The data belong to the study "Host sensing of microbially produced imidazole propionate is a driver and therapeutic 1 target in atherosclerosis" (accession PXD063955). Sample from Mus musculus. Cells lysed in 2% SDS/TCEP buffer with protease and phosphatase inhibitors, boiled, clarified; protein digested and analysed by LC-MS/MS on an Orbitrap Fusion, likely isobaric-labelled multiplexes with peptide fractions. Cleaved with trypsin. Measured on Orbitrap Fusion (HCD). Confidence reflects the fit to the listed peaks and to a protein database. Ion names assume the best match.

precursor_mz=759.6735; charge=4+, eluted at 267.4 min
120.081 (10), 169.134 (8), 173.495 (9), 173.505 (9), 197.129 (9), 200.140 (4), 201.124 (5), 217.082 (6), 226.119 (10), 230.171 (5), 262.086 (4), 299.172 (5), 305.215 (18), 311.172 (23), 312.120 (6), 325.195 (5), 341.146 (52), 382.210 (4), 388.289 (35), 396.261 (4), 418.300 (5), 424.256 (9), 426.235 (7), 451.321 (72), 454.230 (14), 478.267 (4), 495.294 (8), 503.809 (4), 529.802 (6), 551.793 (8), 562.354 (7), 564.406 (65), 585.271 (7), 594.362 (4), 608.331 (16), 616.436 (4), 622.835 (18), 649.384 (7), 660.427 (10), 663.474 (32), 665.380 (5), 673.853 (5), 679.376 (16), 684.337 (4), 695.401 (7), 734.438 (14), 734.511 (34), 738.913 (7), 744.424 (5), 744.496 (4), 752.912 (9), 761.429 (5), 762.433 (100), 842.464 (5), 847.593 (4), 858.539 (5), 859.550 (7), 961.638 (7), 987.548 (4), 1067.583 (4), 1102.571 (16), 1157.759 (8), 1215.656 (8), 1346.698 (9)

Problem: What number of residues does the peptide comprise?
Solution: Number of residues: 22.

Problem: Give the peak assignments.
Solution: {"451.32": "y1", "564.41": "y2", "663.47": "y3", "734.51": "y4", "847.59": "y5", "961.64": "y6", "1157.76": "y8", "762.43": "b4", "987.55": "b6", "1102.57": "b7", "551.79": "b7++", "1215.66": "b8", "608.33": "b8++", "1346.70": "b9", "673.85": "b9++", "312.12": "b3-H2O", "744.42": "b4-H2O", "842.46": "b5-NH3", "734.44": "a4", "169.13": "internal-PV-CO", "197.13": "internal-PV", "201.12": "internal-VT", "217.08": "internal-SE", "226.12": "internal-PQ", "262.09": "internal-TC(cam)", "299.17": "internal-NIA", "311.17": "internal-PVN", "341.15": "internal-PQD", "382.21": "internal-APVN", "424.26": "internal-PVNI", "454.23": "internal-PQDL", "495.29": "internal-PVNIA", "562.35": "internal-EK(tmtpro)", "585.27": "internal-PQDLM", "594.36": "internal-PVNIAV", "649.38": "internal-SEK(tmtpro)", "684.34": "internal-PQDLMV", "305.22": "whole tag"}

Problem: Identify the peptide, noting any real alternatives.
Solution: (ac)-ASEK(tmtpro)PQDLMVTC(cam)TAPVNIAVIK(tmtpro) (prob. 99%)

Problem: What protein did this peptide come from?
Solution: Diphosphomevalonate decarboxylase (Mvd, Q99JF5), residues 2 to 23.

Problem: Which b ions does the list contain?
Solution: b4, b6, b7, b8 and b9.

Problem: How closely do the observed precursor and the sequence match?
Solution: Against the calculated m/z of 759.6746, the error is -1.4 ppm.